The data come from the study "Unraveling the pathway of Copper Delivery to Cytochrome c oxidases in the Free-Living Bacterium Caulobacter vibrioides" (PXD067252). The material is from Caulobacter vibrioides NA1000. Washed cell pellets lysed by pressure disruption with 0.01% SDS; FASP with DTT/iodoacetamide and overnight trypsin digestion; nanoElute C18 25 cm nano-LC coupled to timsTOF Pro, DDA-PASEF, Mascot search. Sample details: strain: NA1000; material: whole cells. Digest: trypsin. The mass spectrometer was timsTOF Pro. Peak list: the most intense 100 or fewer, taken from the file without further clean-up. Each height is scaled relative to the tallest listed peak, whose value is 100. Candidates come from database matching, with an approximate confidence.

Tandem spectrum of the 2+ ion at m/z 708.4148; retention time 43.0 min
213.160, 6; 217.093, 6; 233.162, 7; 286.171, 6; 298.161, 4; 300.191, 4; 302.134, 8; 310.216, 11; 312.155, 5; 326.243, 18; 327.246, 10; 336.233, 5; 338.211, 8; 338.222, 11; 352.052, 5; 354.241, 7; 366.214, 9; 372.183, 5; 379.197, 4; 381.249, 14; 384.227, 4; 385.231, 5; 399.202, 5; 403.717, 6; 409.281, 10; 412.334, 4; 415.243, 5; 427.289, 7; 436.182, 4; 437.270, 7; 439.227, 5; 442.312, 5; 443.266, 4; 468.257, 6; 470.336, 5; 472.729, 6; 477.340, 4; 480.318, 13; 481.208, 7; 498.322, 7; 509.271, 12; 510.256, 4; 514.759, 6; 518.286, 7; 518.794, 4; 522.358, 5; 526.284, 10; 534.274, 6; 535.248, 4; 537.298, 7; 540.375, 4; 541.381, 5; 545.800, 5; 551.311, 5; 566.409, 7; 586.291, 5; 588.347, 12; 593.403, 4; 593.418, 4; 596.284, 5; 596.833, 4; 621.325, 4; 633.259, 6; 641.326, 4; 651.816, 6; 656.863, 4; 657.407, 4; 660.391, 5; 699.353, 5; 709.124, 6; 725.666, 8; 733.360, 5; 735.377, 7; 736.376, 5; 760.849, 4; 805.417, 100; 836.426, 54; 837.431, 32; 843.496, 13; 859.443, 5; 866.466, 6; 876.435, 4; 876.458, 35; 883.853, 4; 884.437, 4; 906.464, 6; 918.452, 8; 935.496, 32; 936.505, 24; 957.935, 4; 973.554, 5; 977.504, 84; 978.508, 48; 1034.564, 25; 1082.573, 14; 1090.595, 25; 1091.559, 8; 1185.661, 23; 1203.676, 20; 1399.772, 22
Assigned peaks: 805.42 = y7, 977.50 = y9, 978.51 = y9 13C, 876.46 = y8, 1090.60 = y10, 1185.66 = y11-18, 1203.68 = y11, 326.24 = b3, 427.29 = int(VLLT), 213.16 = b2, 545.80 = y10^2, 540.38 = b5, 593.40 = b6-18
Proposed peptide: LVLLTAPDFATVR, probability 90%
Chemical formula: C66H110N16O18; Backbone bonds with an ion: 5 of 12; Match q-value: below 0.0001; Species: Caulobacter vibrioides; Neutral mass: 1414.815 Da; Residues whose order the peaks leave open: L1-V2, P7-R13